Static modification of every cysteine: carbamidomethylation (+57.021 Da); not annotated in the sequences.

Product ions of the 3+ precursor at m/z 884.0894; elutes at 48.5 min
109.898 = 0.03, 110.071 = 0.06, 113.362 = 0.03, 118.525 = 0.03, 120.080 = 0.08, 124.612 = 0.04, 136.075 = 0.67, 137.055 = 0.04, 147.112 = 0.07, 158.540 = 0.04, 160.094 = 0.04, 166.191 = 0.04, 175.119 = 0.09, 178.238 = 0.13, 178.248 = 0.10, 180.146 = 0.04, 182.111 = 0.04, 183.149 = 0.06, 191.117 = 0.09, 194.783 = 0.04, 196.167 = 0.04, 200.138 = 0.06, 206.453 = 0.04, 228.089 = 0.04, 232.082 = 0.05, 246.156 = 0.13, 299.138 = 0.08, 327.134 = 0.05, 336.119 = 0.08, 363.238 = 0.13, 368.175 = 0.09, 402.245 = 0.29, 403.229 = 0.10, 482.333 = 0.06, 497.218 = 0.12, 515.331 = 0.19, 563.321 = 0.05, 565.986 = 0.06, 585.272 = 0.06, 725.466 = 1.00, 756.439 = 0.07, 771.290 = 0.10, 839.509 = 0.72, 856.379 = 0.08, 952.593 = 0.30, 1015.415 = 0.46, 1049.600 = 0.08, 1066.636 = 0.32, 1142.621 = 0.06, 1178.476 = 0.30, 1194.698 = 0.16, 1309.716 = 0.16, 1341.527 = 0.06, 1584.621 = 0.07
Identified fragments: 175.119 = y1 +R, 246.156 = y2 +A, 402.245 = y4 +GV, 515.331 = y5 +L, 725.466 = y7 +PL, 363.238 = y7++, 839.509 = y8 +N, 952.593 = y9 +L, 1066.636 = y10 +N, 1194.698 = y12 +GA, 1309.716 = y13 +D, 368.175 = b3 +MVH, 497.218 = b4 +E, 771.290 = b7 +CGG, 1015.415 = b9 +LM, 1178.476 = b10 +Y, 1584.621 = b14, 1049.600 = y10-NH3, 299.138 = int(YY-CO), 327.134 = int(YY), 336.119 = int(YDG), 110.071 = immonium H, 136.075 = immonium Y
Putative peptide: MVHECGGLMYYDGANLNPLLGVAR
Certainty: very high
Calculated monoisotopic mass: 2649.2502 Da; Share of listed intensity explained: 76%; Backbone bonds with an ion: 15 of 23; From protein: Probable glycine dehydrogenase (decarboxylating) subunit 2 (gcvPB, A0A0S3UHW8); Protein positions: 232-255; Taxon: Prevotella intermedia; Precursor neutral mass: 2649.246 Da; Order not fixed by the main ion series: M1-H3, C5-G7, L8-M9, G13-A14, P18-L19, G21-V22

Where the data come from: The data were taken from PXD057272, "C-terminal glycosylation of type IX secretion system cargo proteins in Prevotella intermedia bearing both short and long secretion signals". Organism of origin: Prevotella intermedia ATCC 25611 = DSM 20706. Sample details: strain: ATCC 25611; medium: brain-heart infusion and tryptic soy broth with hemin, vitamin K and cysteine; time: 24 h growth. Peptides were produced with trypsin as the protease. MS instrument: Orbitrap Fusion Lumos | fragmentation: HCD.